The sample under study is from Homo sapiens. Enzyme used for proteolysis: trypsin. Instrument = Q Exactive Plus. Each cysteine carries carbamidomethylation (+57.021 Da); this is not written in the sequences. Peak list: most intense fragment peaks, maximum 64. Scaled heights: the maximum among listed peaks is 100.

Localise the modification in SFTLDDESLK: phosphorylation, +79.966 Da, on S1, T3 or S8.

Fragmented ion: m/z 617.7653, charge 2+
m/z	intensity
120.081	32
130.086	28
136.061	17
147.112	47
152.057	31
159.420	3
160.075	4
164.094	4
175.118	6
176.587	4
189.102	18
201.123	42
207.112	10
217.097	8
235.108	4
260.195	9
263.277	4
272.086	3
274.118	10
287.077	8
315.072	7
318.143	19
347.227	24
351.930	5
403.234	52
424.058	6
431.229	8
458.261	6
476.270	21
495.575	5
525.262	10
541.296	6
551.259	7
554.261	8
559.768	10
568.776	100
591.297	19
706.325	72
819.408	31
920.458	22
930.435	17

The modification is on S1: S[Phospho]FTLDDESLK. Supporting ion data: b2 at 315.072 and y8 at 920.458. Fit: S1, not T3. The assignment to S1 agrees with y3 at 347.227, y6 at 706.325 and y7 at 819.408, while the assignment to S8 does not.

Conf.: good
Marked peaks: immonium F at 120.081, y1-NH3 at 130.086, y1 at 147.112, int SL at 201.123, b2-H3PO4 at 217.097, y2 at 260.195, a2 at 287.077, b2 at 315.072, b3-H3PO4 at 318.143, y3 at 347.227, b4-H3PO4 at 431.229, y4-H2O at 458.261, y4 at 476.270, y9-H2O^2+ at 525.262, p-H3PO4^2+ at 568.776, y5 at 591.297, y6 at 706.325, y7 at 819.408, y8 at 920.458